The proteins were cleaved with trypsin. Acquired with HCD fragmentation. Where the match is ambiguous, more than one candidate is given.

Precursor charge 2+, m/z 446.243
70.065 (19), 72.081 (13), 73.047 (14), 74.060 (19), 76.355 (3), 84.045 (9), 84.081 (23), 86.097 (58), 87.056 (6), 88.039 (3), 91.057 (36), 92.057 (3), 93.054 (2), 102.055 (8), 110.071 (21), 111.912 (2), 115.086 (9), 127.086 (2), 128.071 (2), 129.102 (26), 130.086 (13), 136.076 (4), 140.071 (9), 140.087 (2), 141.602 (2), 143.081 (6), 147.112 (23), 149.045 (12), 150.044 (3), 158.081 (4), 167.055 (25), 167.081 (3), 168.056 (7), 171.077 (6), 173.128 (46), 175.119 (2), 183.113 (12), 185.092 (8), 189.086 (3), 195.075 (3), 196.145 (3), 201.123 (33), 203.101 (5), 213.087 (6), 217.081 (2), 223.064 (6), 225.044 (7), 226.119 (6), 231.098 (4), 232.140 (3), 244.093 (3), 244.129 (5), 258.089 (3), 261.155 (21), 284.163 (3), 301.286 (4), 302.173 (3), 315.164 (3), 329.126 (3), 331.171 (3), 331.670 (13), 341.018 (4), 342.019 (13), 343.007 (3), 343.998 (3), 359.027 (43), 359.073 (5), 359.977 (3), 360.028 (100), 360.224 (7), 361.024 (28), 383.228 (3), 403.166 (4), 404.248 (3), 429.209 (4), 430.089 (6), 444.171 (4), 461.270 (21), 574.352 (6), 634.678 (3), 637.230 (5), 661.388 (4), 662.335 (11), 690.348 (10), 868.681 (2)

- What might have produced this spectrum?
  ETSLTVNK 0.99

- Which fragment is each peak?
  72.081 imm V, 74.060 imm T, 84.045 imm E-H2O, 84.081 imm K-NH3, 86.097 imm L/I, 87.056 imm N, 102.055 a1, 129.102 y1-H2O, 130.086 y1-NH3, 147.112 y1, 203.101 a2, 213.087 b2-H2O, 231.098 b2, 244.129 y2-NH3, 261.155 y2, 315.164 int. TVN, 360.224 y3, 461.270 y4, 574.352 y5, 661.388 y6

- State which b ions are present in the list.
  b2.

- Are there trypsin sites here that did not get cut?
  Zero missed sites.

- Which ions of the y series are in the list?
  y1, y2, y3, y4, y5 and y6.